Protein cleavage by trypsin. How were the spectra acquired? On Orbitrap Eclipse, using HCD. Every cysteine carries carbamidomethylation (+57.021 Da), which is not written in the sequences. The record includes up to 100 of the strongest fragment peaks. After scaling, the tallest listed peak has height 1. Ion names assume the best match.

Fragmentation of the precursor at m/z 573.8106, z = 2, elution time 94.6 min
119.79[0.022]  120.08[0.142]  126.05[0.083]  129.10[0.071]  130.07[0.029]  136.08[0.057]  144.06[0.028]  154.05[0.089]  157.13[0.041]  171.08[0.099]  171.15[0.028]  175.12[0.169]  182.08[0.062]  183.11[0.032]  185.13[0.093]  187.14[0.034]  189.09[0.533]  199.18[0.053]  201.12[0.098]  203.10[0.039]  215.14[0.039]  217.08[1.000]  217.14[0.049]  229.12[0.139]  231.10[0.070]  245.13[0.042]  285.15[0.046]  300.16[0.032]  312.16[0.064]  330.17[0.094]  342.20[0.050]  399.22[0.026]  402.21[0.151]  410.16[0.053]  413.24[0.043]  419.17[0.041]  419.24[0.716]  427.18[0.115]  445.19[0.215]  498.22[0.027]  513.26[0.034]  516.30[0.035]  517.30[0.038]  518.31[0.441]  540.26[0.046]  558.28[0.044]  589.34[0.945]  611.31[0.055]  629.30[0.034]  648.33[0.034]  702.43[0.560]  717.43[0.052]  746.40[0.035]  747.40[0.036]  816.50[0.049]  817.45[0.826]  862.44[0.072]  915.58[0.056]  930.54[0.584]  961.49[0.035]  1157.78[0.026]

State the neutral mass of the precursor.
The value is 1145.607 Da, the product of (m/z − 1.00728) and 2.

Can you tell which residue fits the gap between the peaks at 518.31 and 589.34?
The gap equals 71.03 and corresponds to alanine (A), which has a residue mass of 71.04.

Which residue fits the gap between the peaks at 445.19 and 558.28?
It works out to 113.09, which fits leucine or isoleucine (L/I) (residue mass 113.08).

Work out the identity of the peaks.
120.08 is imm F; 157.13 is int. LA-CO; 175.12 is y1+; 185.13 is int. LA; 189.09 is a2+; 201.12 is int. LD-CO; 217.08 is b2+; 217.14 is int. PF-CO; 229.12 is int. LD; 245.13 is int. PF; 300.16 is int. DLA; 312.16 is b3-H2O+; 330.17 is b3+; 342.20 is int. LDL; 399.22 is int. DLAV; 402.21 is y3-NH3+; 413.24 is int. LDLA; 419.24 is y3+; 427.18 is b4-H2O+; 445.19 is b4+; 518.31 is y4+; 540.26 is b5-H2O+; 558.28 is b5+; 589.34 is y5+; 611.31 is b6-H2O+; 702.43 is y6+; 817.45 is y7+; 930.54 is y8+

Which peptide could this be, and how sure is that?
{"SELDLAVPFR": 0.99}

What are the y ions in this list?
y1, y3, y4, y5, y6, y7 and y8.